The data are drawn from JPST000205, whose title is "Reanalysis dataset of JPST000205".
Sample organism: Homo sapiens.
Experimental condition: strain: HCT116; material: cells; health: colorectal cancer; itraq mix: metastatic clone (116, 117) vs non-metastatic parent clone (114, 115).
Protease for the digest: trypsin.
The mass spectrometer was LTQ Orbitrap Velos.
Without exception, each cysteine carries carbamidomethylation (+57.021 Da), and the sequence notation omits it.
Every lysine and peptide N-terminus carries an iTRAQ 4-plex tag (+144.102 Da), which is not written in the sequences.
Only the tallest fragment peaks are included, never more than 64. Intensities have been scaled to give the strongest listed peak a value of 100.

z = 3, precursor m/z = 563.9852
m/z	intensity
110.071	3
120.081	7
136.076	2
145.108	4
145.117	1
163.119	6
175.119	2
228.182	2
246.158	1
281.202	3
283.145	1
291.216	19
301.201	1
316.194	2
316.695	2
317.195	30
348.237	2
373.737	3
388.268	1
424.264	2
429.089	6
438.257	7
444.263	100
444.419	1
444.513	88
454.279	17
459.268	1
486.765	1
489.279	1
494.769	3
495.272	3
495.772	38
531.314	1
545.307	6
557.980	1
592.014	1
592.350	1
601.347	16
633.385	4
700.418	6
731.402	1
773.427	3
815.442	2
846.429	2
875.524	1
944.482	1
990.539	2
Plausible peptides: {"TKDIEDVFYK": "99%"}
Molecular formula: C70[13C]9H124N15[15N]3O22; Calculated monoisotopic mass: 1688.9351 Da; Cleavages seen: 8 of 9; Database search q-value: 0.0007; Observed mass: 1688.934 Da; Order taken from the database: K2-D3
Peak labels:
mz,ion
120.081,imm(F)
136.076,imm(Y)
145.108,whole tag
246.158,b1
291.216,y1
317.195,b3++
373.737,b4++
438.257,b5++
454.279,y2
486.765,b6-H2O++
495.772,b6++
545.307,b7++
557.980,p-H2O+++
601.347,y3
633.385,b3
700.418,y4
815.442,y5
944.482,y6
990.539,b6